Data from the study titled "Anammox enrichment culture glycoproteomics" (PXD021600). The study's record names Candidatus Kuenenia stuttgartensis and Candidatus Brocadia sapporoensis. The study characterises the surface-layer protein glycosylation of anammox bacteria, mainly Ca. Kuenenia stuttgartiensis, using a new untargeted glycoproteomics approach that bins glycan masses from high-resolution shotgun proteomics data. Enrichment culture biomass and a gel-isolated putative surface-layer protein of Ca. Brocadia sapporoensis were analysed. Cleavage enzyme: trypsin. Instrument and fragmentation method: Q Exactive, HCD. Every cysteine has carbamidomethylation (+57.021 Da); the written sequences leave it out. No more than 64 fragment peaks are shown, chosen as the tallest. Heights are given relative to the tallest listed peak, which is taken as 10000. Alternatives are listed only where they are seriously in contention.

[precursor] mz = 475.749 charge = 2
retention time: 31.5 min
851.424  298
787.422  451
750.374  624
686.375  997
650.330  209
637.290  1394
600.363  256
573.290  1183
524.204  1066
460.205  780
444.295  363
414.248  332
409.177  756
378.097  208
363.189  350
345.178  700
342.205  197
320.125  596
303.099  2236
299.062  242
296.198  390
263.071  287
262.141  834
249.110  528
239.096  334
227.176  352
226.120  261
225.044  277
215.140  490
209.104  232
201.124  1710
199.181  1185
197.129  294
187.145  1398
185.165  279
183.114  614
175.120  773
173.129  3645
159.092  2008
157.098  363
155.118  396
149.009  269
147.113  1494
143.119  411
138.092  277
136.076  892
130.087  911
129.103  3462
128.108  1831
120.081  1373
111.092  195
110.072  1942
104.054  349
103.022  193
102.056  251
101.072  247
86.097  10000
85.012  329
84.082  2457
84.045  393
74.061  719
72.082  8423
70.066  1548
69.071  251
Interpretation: VTILDM(+15.99)DK
Confidence: 99%
Mods: oxidation on M6
Chemical formula: C40H71N9O15S
Monoisotopic mass: 949.4790 Da
Bond coverage: 7 of 7
Observed mass: 949.483 Da
Stretches of unproven order: none
Fragment ions: y1+ = 147.113, y2+ = 262.141, y3+ = 409.177, y4+ = 524.204, y5+ = 637.290, y6+ = 750.374, y7+ = 851.424, b2+ = 201.124, y1-H2O+ = 129.103, y1-NH3+ = 130.087, y3-CH4SO+ = 345.178, y4-CH4SO+ = 460.205, y5-CH4SO+ = 573.290, y6-CH4SO+ = 686.375, y7-CH4SO+ = 787.422, b2-H2O+ = 183.114, b3-H2O+ = 296.198, a2+ = 173.129, int TI-CO = 187.145, int TI-H2O = 197.129, int IL-CO = 199.181, int TI = 215.140, int IL = 227.176, int DM(+15.99) = 263.071, int ILD = 342.205, int DM(+15.99)D = 378.097, imm V = 72.082, imm T = 74.061, imm K-NH3 = 84.082, imm L/I = 86.097, imm M = 104.054